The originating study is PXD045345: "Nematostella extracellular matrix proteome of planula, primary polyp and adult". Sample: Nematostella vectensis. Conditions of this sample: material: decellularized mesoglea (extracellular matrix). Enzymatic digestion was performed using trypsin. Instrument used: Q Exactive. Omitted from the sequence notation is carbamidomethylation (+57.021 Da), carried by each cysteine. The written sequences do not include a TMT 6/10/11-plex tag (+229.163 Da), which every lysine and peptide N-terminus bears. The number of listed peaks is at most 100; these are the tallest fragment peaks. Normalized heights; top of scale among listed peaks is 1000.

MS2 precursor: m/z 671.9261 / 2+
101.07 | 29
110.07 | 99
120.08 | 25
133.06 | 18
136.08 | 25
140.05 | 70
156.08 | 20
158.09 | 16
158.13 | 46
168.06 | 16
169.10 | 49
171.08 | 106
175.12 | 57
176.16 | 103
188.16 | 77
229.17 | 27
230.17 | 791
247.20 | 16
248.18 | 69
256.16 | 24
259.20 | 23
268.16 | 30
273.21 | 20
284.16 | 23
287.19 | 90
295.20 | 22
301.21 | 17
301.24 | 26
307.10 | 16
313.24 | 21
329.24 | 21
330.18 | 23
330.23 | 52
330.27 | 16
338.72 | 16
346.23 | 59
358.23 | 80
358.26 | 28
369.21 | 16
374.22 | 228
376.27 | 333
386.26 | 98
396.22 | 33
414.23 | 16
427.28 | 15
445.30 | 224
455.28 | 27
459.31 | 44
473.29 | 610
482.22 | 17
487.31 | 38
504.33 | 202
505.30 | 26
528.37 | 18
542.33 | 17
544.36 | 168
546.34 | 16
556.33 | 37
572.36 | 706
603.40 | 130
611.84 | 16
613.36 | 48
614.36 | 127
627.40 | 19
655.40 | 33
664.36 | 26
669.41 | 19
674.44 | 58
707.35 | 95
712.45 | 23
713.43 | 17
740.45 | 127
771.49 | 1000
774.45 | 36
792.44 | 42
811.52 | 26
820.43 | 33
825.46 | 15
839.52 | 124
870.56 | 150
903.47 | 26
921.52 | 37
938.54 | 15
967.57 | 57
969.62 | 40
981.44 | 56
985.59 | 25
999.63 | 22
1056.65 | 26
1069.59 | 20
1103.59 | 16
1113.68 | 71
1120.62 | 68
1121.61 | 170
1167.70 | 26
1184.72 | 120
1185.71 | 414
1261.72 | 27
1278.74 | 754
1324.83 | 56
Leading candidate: GSVVPAVQK (almost certain, 99%)
PTMs: only the fixed ones; Elemental formula: C55[13C]8H109N13[15N]2O16; Calculated monoisotopic mass: 1341.8386 Da; Error: -0.7 ppm; Bond coverage: 8 of 8; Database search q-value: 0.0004; Organism: Nematostella vectensis; Measured neutral mass: 1341.838 Da
Labelled peaks:
771.49 y5
230.17 cleaved tag
572.36 b4
473.29 b3
376.27 y1
374.22 b2
445.30 a3
504.33 y2
544.36 a4
870.56 y6
603.40 y3
740.45 b6
839.52 b7
287.19 b1
346.23 a2
674.44 y4
967.57 b8
169.10 internal-PA
969.62 y7
487.31 y2-NH3
396.22 internal-PAVQ
268.16 internal-VPA
101.07 immonium Q
358.26 y1-H2O
455.28 b3-H2O
811.52 a7
1056.65 y8
259.20 a1
712.45 a6
669.41 b5